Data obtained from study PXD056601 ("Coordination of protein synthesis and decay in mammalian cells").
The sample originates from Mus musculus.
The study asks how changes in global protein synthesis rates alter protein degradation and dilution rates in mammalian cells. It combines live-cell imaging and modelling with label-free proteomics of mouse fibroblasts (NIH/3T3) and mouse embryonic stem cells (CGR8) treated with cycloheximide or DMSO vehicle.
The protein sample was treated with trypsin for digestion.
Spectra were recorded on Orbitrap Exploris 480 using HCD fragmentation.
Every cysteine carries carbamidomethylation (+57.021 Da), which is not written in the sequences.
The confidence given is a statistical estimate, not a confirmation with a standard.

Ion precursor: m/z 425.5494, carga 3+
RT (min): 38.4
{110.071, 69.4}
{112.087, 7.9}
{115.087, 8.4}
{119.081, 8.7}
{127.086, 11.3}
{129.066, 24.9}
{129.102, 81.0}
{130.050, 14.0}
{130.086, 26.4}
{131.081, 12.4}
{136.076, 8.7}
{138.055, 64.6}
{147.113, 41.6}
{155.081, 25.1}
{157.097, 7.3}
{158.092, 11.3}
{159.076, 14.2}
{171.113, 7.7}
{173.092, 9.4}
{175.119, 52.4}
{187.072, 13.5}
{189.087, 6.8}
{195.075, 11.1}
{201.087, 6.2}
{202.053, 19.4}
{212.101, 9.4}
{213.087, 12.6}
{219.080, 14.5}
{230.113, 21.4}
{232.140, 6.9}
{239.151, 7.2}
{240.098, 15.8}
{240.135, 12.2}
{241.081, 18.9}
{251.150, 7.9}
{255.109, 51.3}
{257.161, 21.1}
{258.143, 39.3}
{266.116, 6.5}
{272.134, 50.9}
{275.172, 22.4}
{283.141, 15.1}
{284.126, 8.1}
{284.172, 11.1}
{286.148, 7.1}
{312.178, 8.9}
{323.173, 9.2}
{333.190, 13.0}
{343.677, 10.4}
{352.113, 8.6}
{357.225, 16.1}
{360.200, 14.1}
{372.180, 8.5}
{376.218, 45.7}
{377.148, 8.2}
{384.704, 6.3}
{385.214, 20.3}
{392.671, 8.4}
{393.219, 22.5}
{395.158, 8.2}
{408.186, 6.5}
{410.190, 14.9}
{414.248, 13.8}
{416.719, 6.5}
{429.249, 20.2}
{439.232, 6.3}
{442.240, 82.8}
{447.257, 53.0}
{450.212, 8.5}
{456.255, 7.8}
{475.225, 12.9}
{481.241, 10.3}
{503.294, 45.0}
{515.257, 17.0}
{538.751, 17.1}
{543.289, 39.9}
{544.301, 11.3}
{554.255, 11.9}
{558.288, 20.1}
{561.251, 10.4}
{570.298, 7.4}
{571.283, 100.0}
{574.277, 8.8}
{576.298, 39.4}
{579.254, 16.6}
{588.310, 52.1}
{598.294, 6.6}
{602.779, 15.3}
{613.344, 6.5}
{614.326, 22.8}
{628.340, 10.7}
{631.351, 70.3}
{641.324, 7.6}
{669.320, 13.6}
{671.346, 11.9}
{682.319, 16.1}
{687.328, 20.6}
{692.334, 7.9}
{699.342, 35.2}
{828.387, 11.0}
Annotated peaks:
m/z 147.113: y1
m/z 275.172: y2
m/z 376.218: y3
m/z 447.257: y4
m/z 576.298: y5
m/z 272.134: b2
m/z 385.214: b3
m/z 442.240: b4
m/z 571.283: b5
m/z 286.148: b5 2+
m/z 699.342: b6
m/z 828.387: b7
m/z 450.212: b8 2+
m/z 129.102: y1-H2O
m/z 130.086: y1-NH3
m/z 257.161: y2-H2O
m/z 258.143: y2-NH3
m/z 429.249: y4-H2O
m/z 558.288: y5-H2O
m/z 687.328: y6-NH3
m/z 343.677: y6-H2O 2+
m/z 255.109: b2-NH3
m/z 554.255: b5-NH3
m/z 682.319: b6-NH3
m/z 357.225: a3
m/z 414.248: a4
m/z 543.289: a5
m/z 671.346: a6
m/z 456.255: int RLGE
m/z 112.087: imm R-NH3
Call: DRLGEQEATQK
Confidence: 0.99
Elemental formula: C51H87N17O21
Mass error: +0.1 ppm
Intensity explained: 46%
Bonds covered: 9 of 10
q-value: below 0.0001
Source protein: AHNAK nucleoprotein 2 (Ahnak2, A0A7N9VR94)
Neutral mass: 1273.626 Da